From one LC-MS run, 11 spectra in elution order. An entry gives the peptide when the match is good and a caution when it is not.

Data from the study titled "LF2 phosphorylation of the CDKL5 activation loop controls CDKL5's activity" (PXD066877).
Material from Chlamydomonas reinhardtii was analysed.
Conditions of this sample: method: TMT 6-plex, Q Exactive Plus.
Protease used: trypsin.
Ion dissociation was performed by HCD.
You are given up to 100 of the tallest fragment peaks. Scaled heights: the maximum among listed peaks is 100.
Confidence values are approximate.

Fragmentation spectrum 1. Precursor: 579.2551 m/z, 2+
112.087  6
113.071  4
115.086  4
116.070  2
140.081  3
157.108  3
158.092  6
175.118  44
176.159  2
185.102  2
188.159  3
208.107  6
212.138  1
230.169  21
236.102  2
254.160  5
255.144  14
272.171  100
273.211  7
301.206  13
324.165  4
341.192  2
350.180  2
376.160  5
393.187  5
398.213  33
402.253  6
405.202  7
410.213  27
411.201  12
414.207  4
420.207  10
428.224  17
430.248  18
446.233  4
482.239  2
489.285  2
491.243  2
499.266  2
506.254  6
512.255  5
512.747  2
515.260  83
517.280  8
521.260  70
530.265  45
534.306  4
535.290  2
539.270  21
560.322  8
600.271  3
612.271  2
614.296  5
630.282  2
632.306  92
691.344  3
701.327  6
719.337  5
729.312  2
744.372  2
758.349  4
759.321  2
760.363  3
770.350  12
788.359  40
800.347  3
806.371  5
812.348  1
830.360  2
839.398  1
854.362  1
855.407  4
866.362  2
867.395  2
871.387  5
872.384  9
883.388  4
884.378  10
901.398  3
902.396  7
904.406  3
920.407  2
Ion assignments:
m/z 112.087: immonium R-NH3
m/z 157.108: y1-H2O
m/z 158.092: y1-NH3
m/z 175.118: y1
m/z 230.169: cleaved tag
m/z 254.160: y2-H2O
m/z 255.144: y2-NH3
m/z 272.171: y2
m/z 273.211: a1
m/z 301.206: b1
m/z 341.192: y3-H3PO4
m/z 402.253: a2
m/z 428.224: y4-H3PO4
m/z 430.248: b2
m/z 489.285: a3
m/z 499.266: b3-H2O
m/z 517.280: b3
m/z 530.265: precursor-H3PO4++
m/z 614.296: b4-H2O
m/z 630.282: y6-H3PO4
m/z 632.306: b4
m/z 691.344: a5
m/z 701.327: b5-H2O
m/z 719.337: b5
m/z 759.321: y7-H3PO4
m/z 788.359: b6-H3PO4
Proposed sequence: (+229.16)-AESDSS(+79.97)PR
Match confidence: very high, 99%
Modified residues: a TMT 6/10/11-plex tag on the N-terminus and phosphorylation on S6 | Bonds covered: 7 of 7 | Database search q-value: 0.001 | Organism: Chlamydomonas reinhardtii | Measured neutral mass: 1156.496 Da

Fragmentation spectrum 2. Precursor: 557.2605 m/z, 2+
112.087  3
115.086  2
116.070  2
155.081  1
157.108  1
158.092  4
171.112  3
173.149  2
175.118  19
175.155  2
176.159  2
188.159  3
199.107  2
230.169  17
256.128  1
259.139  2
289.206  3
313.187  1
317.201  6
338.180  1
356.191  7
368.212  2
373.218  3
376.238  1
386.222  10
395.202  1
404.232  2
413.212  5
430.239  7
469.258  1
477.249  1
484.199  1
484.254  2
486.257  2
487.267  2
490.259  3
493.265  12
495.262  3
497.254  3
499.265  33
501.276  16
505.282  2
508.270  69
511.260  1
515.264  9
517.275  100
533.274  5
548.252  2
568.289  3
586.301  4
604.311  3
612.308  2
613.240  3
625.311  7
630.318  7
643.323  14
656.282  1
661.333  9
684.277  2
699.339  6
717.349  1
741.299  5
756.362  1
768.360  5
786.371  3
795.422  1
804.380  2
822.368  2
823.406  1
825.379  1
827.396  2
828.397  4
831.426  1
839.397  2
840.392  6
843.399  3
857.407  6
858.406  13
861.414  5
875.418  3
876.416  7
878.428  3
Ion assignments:
m/z 112.087: immonium R-NH3
m/z 155.081: int GP
m/z 157.108: y1-H2O
m/z 158.092: y1-NH3
m/z 171.112: int PT-CO
m/z 175.118: y1
m/z 199.107: int PT
m/z 230.169: cleaved tag
m/z 256.128: int GPT
m/z 259.139: y2-NH3
m/z 289.206: a1
m/z 317.201: b1
m/z 356.191: y3-NH3
m/z 373.218: y3
m/z 386.222: b2-H3PO4
m/z 413.212: y4-NH3
m/z 430.239: y4
m/z 484.199: b2
m/z 484.254: y5-NH3
m/z 501.276: y5
m/z 508.270: precursor-H3PO4++
m/z 515.264: b3-H3PO4
m/z 548.252: precursor-H2O++
m/z 586.301: b4-H3PO4
m/z 612.308: y6-H2O
m/z 613.240: b3
m/z 630.318: y6
m/z 643.323: b5-H3PO4
m/z 656.282: a4
m/z 684.277: b4
m/z 699.339: y7-H3PO4
m/z 741.299: b5
Proposed sequence: (+229.16)-SS(+79.97)EAGPTR
Match confidence: high, 95%
Modified residues: a TMT 6/10/11-plex tag on the N-terminus and phosphorylation on S2 | Bonds covered: 6 of 7 | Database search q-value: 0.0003 | Organism: Chlamydomonas reinhardtii | Measured neutral mass: 1112.506 Da

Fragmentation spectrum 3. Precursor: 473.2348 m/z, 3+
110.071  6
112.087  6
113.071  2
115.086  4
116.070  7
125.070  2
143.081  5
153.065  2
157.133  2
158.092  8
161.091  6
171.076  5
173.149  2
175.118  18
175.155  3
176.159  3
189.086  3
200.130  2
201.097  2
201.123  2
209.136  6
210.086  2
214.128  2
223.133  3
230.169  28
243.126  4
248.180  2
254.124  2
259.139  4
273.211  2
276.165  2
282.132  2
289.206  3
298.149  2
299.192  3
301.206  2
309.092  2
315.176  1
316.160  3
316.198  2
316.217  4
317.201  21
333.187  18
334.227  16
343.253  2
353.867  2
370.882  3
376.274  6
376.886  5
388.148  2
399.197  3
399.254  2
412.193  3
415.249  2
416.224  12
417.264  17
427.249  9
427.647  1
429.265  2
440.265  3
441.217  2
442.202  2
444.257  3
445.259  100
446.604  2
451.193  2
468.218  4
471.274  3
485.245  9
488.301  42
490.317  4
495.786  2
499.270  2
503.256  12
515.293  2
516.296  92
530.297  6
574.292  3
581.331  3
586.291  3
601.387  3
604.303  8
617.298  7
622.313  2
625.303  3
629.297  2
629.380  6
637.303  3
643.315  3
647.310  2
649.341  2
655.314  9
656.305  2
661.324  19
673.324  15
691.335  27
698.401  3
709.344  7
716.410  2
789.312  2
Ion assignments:
m/z 112.087: immonium R-NH3
m/z 158.092: y1-NH3
m/z 161.091: int ST-CO
m/z 171.076: int ST-H2O
m/z 175.118: y1
m/z 189.086: int ST
m/z 201.123: int IS
m/z 230.169: cleaved tag
m/z 259.139: y2-NH3
m/z 276.165: y2
m/z 289.206: a1
m/z 315.176: y3-H2O
m/z 316.160: y3-NH3
m/z 317.201: b1
m/z 333.187: y3
m/z 416.224: y4-H3PO4
m/z 417.264: a2
m/z 427.249: b2-H2O
m/z 445.259: b2
m/z 488.301: a3
m/z 499.270: b3-NH3
m/z 503.256: y5-H3PO4
m/z 516.296: b3
m/z 601.387: a4
m/z 604.303: y6-H3PO4
m/z 629.380: b4
m/z 691.335: y7-H3PO4
m/z 698.401: b5-H2O
m/z 709.344: precursor++
m/z 716.410: b5
m/z 789.312: y7
Proposed sequence: (+229.16)-SQAISTST(+79.97)GTR
Match confidence: high, 85%
Other possibilities: (+229.16)-SQAISTS(+79.97)TGTR, very low, 10%
The fragments leave the site open.
Modified residues: a TMT 6/10/11-plex tag on the N-terminus and phosphorylation on T8 | Bonds covered: 8 of 10 | Organism: Chlamydomonas reinhardtii | Measured neutral mass: 1416.683 Da

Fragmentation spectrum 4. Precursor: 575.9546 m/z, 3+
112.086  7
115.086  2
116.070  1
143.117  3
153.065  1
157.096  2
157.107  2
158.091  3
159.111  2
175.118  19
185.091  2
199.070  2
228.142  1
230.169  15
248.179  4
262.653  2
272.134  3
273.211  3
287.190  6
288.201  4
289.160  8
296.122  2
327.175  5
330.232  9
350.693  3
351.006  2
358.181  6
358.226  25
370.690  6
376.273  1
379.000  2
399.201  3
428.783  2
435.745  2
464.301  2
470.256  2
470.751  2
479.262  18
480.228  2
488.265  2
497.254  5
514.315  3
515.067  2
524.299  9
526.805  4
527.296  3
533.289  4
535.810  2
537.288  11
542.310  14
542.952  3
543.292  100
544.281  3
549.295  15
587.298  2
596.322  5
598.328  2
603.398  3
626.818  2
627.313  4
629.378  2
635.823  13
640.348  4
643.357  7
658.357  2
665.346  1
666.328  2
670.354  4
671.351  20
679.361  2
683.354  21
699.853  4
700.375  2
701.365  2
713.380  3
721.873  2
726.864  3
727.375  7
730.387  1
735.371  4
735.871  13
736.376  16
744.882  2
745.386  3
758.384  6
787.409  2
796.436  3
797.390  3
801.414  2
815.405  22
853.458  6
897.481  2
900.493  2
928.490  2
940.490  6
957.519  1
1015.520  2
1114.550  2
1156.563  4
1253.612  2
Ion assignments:
m/z 112.086: immonium R-NH3
m/z 157.096: int PS-CO
m/z 157.107: y1-H2O
m/z 158.091: y1-NH3
m/z 175.118: y1
m/z 185.091: int PS
m/z 230.169: cleaved tag
m/z 272.134: y2-NH3
m/z 287.190: b1
m/z 289.160: y2
m/z 330.232: a2
m/z 350.693: y6-H3PO4++
m/z 358.181: y3-H3PO4
m/z 358.226: b2
m/z 435.745: y8-H3PO4++
m/z 479.262: y9-H3PO4++
m/z 514.315: a4
m/z 524.299: b4-H2O
m/z 542.310: b4
m/z 543.292: precursor-H3PO4+++
m/z 587.298: y11-H3PO4++
m/z 635.823: y12-H3PO4++
m/z 643.357: a5
m/z 670.354: b12-H3PO4++
m/z 671.351: b5
m/z 700.375: y6-H3PO4
m/z 727.375: b13-H3PO4++
m/z 730.387: a6
m/z 758.384: b6
m/z 787.409: a7
m/z 797.390: b7-H2O
m/z 815.405: b7
m/z 900.493: a8
m/z 928.490: b8
m/z 957.519: y9-H3PO4
m/z 1015.520: b9
Proposed sequence: (+229.16)-GAPSESGLSVRS(+79.97)NR
Match confidence: high, 95%
Modified residues: a TMT 6/10/11-plex tag on the N-terminus and phosphorylation on S12 | Bonds covered: 10 of 13 | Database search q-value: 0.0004 | Organism: Chlamydomonas reinhardtii | Measured neutral mass: 1724.842 Da

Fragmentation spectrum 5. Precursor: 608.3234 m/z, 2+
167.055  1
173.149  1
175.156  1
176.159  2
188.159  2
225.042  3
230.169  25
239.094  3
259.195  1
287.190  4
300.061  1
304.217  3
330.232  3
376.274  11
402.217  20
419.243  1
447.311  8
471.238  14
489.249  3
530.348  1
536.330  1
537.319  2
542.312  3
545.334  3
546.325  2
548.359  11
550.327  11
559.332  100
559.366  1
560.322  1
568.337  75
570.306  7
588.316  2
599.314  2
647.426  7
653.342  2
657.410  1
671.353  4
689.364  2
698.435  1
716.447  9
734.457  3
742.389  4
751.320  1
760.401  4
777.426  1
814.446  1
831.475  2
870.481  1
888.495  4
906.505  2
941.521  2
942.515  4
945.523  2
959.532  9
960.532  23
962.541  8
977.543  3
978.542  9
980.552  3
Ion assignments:
m/z 230.169: cleaved tag
m/z 259.195: a1
m/z 287.190: b1
m/z 376.274: y1
m/z 402.217: b2
m/z 447.311: y2
m/z 471.238: b3-H3PO4
m/z 530.348: y3-H2O
m/z 548.359: y3
m/z 559.332: precursor-H3PO4++
m/z 570.306: b4-H3PO4
m/z 599.314: precursor-H2O++
m/z 647.426: y4
m/z 671.353: b5-H3PO4
m/z 716.447: y5-H3PO4
m/z 742.389: b6-H3PO4
m/z 751.320: b5-H2O
m/z 831.475: y6-H3PO4
Proposed sequence: (+229.16)-GDS(+79.97)VTAK(+229.16)
Match confidence: very high, 98%
Modified residues: a TMT 6/10/11-plex tag on the N-terminus, phosphorylation on S3 and a TMT 6/10/11-plex tag on K7 | Bonds covered: 6 of 6 | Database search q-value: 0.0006 | Organism: Chlamydomonas reinhardtii | Measured neutral mass: 1214.632 Da

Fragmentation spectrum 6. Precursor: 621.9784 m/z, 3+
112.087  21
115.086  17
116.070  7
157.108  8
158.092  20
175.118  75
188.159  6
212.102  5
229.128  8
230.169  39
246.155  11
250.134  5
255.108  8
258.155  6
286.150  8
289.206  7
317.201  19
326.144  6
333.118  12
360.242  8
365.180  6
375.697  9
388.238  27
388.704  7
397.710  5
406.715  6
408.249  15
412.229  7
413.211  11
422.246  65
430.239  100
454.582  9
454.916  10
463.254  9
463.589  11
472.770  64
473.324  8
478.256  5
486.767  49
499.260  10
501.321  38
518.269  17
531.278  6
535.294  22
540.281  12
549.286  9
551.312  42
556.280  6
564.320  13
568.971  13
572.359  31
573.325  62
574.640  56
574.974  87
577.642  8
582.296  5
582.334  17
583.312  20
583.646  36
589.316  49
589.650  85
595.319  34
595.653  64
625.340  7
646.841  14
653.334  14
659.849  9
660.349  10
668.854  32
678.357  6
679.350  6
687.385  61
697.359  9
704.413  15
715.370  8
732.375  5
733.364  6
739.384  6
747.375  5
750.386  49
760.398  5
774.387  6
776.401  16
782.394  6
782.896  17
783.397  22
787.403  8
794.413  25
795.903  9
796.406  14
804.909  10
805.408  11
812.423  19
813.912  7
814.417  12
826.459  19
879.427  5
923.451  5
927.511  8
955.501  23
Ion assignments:
m/z 112.087: immonium R-NH3
m/z 157.108: y1-H2O
m/z 158.092: y1-NH3
m/z 175.118: y1
m/z 229.128: y2-NH3
m/z 230.169: cleaved tag
m/z 246.155: y2
m/z 250.134: y5-H3PO4++
m/z 289.206: a1
m/z 317.201: b1
m/z 360.242: a2
m/z 388.238: b2
m/z 397.710: y8-H3PO4++
m/z 412.229: y4-H2O
m/z 413.211: y4-NH3
m/z 422.246: b6++
m/z 430.239: y4
m/z 473.324: a3
m/z 478.256: b7-NH3++
m/z 486.767: b7++
m/z 499.260: y5-H3PO4
m/z 501.321: b3
m/z 535.294: b8++
m/z 540.281: y10-H3PO4++
m/z 572.359: b4
m/z 589.316: precursor-H3PO4+++
m/z 589.650: precursor-H3PO4+++ iso1
m/z 625.340: b10-H2O++
m/z 668.854: b11-H3PO4++
m/z 687.385: b5
m/z 697.359: y7-H3PO4
m/z 794.413: y8-H3PO4
m/z 796.406: b14-H3PO4++
m/z 826.459: b6-NH3
m/z 923.451: y9-H3PO4
m/z 955.501: b7-NH3
Proposed sequence: (+229.16)-SALADREPPTS(+79.97)PSAR
Match confidence: high, 95%
Modified residues: a TMT 6/10/11-plex tag on the N-terminus and phosphorylation on S11 | Bonds covered: 11 of 14 | Organism: Chlamydomonas reinhardtii | Measured neutral mass: 1862.913 Da

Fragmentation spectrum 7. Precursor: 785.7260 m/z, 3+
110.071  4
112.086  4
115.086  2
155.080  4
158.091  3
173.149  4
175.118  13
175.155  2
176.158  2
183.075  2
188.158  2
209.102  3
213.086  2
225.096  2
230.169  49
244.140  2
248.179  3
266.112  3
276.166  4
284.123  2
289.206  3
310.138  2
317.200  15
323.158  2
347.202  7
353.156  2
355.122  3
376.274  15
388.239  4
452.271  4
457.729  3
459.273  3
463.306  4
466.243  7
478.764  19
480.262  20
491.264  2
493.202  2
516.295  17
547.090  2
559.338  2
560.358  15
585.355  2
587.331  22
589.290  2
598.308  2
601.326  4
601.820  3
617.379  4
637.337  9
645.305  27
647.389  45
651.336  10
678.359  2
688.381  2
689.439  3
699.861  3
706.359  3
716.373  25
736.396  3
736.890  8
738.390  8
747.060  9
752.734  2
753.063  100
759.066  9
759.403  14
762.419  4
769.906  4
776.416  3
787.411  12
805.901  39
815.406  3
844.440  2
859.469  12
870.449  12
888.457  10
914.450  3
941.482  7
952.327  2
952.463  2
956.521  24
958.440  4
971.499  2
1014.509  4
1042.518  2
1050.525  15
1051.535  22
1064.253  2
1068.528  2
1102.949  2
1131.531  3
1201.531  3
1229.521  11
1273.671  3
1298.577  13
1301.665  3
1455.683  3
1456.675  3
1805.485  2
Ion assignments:
m/z 112.086: immonium R-NH3
m/z 213.086: int PD
m/z 230.169: cleaved tag
m/z 289.206: a1
m/z 310.138: int PPD
m/z 317.200: b1
m/z 376.274: y1
m/z 452.271: a2
m/z 463.306: y2
m/z 466.243: b6-H3PO4++
m/z 478.764: y7++
m/z 480.262: b2
m/z 560.358: y3
m/z 647.389: y4
m/z 651.336: b10-H3PO4++
m/z 678.359: a4
m/z 699.861: b11-H3PO4++
m/z 706.359: b4
m/z 753.063: precursor-H3PO4+++
m/z 762.419: y5
m/z 776.416: y13-H3PO4++
m/z 805.901: b13-H3PO4++
m/z 859.469: y6
m/z 956.521: y7
m/z 1301.665: b10-H3PO4
Proposed sequence: (+229.16)-SYPES(+79.97)RPTTAPPDSPSK(+229.16)
Match confidence: high, 95%
Modified residues: a TMT 6/10/11-plex tag on the N-terminus, phosphorylation on S5 and a TMT 6/10/11-plex tag on K17 | Bonds covered: 10 of 16 | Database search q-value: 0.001 | Organism: Chlamydomonas reinhardtii | Measured neutral mass: 2354.156 Da

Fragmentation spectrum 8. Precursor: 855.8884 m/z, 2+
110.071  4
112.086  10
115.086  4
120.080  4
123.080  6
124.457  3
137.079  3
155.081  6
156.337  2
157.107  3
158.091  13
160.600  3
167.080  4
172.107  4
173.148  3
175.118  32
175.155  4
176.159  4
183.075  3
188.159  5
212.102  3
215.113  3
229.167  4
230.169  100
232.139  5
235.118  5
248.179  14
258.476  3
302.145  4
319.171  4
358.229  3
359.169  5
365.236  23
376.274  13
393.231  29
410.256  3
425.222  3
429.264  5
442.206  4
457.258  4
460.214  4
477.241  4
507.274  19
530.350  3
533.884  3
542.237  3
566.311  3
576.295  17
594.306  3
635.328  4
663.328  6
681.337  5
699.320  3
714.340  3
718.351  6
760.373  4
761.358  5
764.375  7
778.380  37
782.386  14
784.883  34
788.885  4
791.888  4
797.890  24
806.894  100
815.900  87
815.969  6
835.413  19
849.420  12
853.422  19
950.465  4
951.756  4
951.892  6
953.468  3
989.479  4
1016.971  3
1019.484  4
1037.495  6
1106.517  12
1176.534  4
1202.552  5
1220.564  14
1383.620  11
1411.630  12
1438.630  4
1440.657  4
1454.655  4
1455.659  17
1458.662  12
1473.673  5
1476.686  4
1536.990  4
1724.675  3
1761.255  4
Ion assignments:
m/z 112.086: immonium R-NH3
m/z 120.080: immonium F
m/z 155.081: int PG
m/z 157.107: y1-H2O
m/z 158.091: y1-NH3
m/z 175.118: y1
m/z 215.113: y2-NH3
m/z 230.169: cleaved tag
m/z 232.139: y2
m/z 302.145: y3-NH3
m/z 319.171: y3
m/z 359.169: int PGFG
m/z 365.236: a1
m/z 393.231: b1
m/z 460.214: y5-NH3
m/z 477.241: y5
m/z 507.274: b2
m/z 576.295: b3-H3PO4
m/z 663.328: b4-H3PO4
m/z 760.373: y8-H2O
m/z 761.358: y8-NH3
m/z 764.375: b5-H3PO4
m/z 778.380: y8
m/z 806.894: precursor-H3PO4++
m/z 835.413: b6-H3PO4
m/z 849.420: y9
m/z 950.465: y10
m/z 989.479: b8-H3PO4
m/z 1019.484: y11-H2O
m/z 1037.495: y11
m/z 1106.517: y12-H3PO4
m/z 1220.564: y13-H3PO4
Proposed sequence: (+229.16)-YNS(+79.97)STAPGFGTSGR
Match confidence: moderate, 80%
Other possibilities: (+229.16)-YNSS(+79.97)TAPGFGTSGR, very low, 15%
The fragments leave the site open.
Organism: Chlamydomonas reinhardtii | Measured neutral mass: 1709.762 Da

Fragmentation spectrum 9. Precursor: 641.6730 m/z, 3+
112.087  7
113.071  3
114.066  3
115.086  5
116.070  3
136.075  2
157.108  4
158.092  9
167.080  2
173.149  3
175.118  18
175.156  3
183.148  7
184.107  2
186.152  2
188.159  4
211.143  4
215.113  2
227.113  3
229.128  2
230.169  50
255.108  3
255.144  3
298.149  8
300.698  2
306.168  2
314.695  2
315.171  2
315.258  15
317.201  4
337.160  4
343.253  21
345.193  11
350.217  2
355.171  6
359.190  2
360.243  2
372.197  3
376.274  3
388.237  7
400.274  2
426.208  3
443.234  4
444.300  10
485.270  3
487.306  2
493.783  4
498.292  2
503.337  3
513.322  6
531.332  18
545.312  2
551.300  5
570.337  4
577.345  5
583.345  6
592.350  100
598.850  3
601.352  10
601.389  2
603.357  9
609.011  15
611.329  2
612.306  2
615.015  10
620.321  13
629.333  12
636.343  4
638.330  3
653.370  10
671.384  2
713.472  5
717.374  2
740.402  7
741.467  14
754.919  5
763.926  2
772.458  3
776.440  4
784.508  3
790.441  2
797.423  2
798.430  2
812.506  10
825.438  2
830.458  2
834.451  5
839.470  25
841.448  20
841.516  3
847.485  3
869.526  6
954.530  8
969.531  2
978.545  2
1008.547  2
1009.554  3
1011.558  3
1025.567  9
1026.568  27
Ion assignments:
m/z 112.087: immonium R-NH3
m/z 136.075: immonium Y
m/z 157.108: y1-H2O
m/z 158.092: y1-NH3
m/z 175.118: y1
m/z 229.128: y2-NH3
m/z 230.169: cleaved tag
m/z 306.168: y7-H2O++
m/z 315.171: y7++
m/z 317.201: b1
m/z 360.243: a2
m/z 388.237: b2
m/z 493.783: b7-H3PO4++
m/z 498.292: y10++
m/z 551.300: b3
m/z 598.850: b9-H3PO4++
m/z 603.357: y12++
m/z 609.011: precursor-H3PO4+++
m/z 611.329: y7-H2O
m/z 612.306: y7-NH3
m/z 620.321: b4-H3PO4
m/z 629.333: y7
m/z 717.374: b5-H3PO4
m/z 754.919: b13-H3PO4++
m/z 790.441: b14-H3PO4++
m/z 830.458: b6-H3PO4
m/z 839.470: y9
m/z 978.545: y10-NH3
Proposed sequence: (+229.16)-SAYS(+79.97)PLRPLPGTGAAR
Match confidence: very high, 99%
Modified residues: a TMT 6/10/11-plex tag on the N-terminus and phosphorylation on S4 | Bonds covered: 8 of 15 | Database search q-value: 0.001 | Organism: Chlamydomonas reinhardtii | Measured neutral mass: 1921.997 Da

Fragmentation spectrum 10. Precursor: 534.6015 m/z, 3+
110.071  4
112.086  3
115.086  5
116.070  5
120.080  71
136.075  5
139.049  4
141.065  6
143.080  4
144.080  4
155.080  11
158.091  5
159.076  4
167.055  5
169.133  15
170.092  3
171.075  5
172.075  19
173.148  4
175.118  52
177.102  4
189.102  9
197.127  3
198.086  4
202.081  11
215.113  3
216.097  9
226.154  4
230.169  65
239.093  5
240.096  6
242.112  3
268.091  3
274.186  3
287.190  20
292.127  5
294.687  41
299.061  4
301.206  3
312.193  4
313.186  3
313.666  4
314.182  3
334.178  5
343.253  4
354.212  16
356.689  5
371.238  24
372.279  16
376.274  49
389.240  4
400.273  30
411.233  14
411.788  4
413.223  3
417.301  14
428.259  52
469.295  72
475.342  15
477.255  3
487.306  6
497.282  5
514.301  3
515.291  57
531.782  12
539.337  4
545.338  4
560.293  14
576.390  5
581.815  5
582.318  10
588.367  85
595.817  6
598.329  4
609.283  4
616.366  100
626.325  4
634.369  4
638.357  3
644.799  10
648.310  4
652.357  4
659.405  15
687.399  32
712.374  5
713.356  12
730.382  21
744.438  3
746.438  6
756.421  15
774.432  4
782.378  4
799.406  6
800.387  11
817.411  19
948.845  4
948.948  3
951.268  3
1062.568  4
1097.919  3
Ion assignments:
m/z 112.086: immonium R-NH3
m/z 120.080: immonium F
m/z 141.065: int AS-H2O
m/z 155.080: int GP
m/z 158.091: y1-NH3
m/z 159.076: int AS
m/z 169.133: int PV-CO
m/z 175.118: y1
m/z 197.127: int PV
m/z 198.086: int NT-H2O
m/z 202.081: int SN
m/z 216.097: int NT
m/z 230.169: cleaved tag
m/z 242.112: int SGP
m/z 274.186: y2
m/z 287.190: b1
m/z 354.212: y3-NH3
m/z 356.689: y7-H2O++
m/z 371.238: y3
m/z 372.279: a2
m/z 400.273: b2
m/z 411.233: y4-NH3
m/z 428.259: y4
m/z 469.295: b3-H3PO4
m/z 497.282: y5-H2O
m/z 515.291: y5
m/z 598.329: y6-H2O
m/z 616.366: b4-H3PO4
m/z 687.399: b5-H3PO4
m/z 712.374: y7-H2O
m/z 713.356: y7-NH3
m/z 730.382: y7
m/z 774.432: b6-H3PO4
m/z 799.406: y8-H2O
m/z 800.387: y8-NH3
m/z 817.411: y8
Proposed sequence: (+229.16)-GLS(+79.97)FASNTSGPVR
Match confidence: very high, 99%
Modified residues: a TMT 6/10/11-plex tag on the N-terminus and phosphorylation on S3 | Bonds covered: 9 of 12 | Organism: Chlamydomonas reinhardtii | Measured neutral mass: 1600.783 Da

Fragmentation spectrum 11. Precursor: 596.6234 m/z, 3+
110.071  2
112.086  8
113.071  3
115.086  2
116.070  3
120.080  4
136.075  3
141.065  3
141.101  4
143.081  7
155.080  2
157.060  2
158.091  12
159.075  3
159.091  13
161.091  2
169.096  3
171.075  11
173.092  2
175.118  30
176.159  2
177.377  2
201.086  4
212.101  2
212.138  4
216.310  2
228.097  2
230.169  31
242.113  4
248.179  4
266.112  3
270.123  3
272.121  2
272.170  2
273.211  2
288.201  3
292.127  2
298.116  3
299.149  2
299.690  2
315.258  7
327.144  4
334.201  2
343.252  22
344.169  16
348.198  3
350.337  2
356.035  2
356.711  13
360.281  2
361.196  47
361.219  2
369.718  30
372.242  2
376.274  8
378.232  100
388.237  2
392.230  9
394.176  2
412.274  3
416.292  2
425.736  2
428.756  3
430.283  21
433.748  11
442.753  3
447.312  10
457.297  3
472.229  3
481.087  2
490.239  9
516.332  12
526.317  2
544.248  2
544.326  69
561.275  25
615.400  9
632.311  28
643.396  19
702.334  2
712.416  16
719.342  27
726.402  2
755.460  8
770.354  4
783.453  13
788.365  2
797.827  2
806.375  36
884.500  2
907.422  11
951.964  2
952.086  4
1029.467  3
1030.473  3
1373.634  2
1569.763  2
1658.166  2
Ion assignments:
m/z 112.086: immonium R-NH3
m/z 115.086: int AA-CO
m/z 141.065: int SA-H2O
m/z 143.081: int AA
m/z 155.080: int AT-H2O
m/z 158.091: y1-NH3
m/z 159.075: int SA
m/z 159.091: immonium W
m/z 173.092: int AT
m/z 175.118: y1
m/z 201.086: int AE
m/z 230.169: cleaved tag
m/z 272.121: int AAE
m/z 315.258: a1
m/z 343.252: b1
m/z 344.169: y2-NH3
m/z 361.196: y2
m/z 412.274: b2-H2O
m/z 430.283: b2
m/z 472.229: y3-H2O
m/z 490.239: y3
m/z 516.332: a3
m/z 526.317: b3-H2O
m/z 544.248: y4-NH3
m/z 544.326: b3
m/z 561.275: y4
m/z 615.400: a4
m/z 632.311: y5
m/z 643.396: b4
m/z 712.416: b5-H3PO4
m/z 719.342: y6
m/z 783.453: b6-H3PO4
m/z 788.365: y7-H2O
m/z 806.375: y7
m/z 884.500: b7-H3PO4
m/z 907.422: y8
Proposed sequence: (+229.16)-LSNVS(+79.97)ATSSAAEWR
Match confidence: very high, 99%
Modified residues: a TMT 6/10/11-plex tag on the N-terminus and phosphorylation on S5 | Bonds covered: 12 of 13 | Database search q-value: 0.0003 | Organism: Chlamydomonas reinhardtii | Measured neutral mass: 1786.848 Da